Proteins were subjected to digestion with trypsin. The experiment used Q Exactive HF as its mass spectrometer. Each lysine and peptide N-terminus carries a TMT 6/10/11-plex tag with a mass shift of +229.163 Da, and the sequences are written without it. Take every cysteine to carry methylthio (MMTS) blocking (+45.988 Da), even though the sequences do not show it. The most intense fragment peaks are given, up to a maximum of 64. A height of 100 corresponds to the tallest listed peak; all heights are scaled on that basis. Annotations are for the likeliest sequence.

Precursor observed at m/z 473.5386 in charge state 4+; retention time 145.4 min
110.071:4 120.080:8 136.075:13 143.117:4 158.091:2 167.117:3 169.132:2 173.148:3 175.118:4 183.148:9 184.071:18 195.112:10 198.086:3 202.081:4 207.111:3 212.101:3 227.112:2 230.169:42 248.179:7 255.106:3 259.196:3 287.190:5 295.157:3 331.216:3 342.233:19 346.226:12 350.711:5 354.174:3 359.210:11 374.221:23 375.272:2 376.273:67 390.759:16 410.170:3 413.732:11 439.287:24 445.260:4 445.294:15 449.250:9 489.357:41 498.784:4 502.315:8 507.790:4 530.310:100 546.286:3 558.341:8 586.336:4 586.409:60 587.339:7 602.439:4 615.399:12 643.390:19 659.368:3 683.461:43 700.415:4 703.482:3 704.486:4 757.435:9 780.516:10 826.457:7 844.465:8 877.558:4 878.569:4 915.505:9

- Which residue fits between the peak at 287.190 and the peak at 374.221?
  The step is 87.031; serine (S) has residue mass 87.032 and matches it.

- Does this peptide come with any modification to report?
  None.

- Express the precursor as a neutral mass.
  1890.125 Da, obtained as 4 × (m/z − 1.00728).

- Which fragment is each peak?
  internal-PP-CO at 167.117, internal-GGS-H2O at 184.071, internal-PP at 195.112, internal-GGS at 202.081, tag ion at 230.169, a1 at 259.196, b1 at 287.190, y4 2+ at 342.233, a2 at 346.226, b2 at 374.221, y1 at 376.273, y5 2+ at 390.759, y6 2+ at 439.287, a3 at 445.294, y2 at 489.357, a4 at 502.315, b4 at 530.310, y3 at 586.409, a5 at 615.399, b5 at 643.390, y4 at 683.461, b6 at 700.415, b7 at 757.435, y5 at 780.516, b8-H2O at 826.457, b8 at 844.465, y6 at 877.558, b9 at 915.505

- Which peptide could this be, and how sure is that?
  GSVGIGGSAVPPPPIK
Confidence in the match: high, 99%

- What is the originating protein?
  YTH domain-containing family protein (Ythdf3, A6IH99, Rattus norvegicus), residues 259 to 274.

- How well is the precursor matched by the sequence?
  Theoretical m/z = 473.5409, thus error = -4.8 ppm.

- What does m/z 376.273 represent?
  It is y1 at m/z 376.273: the last residue (K), charge 1+.

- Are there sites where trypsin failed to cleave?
  Zero.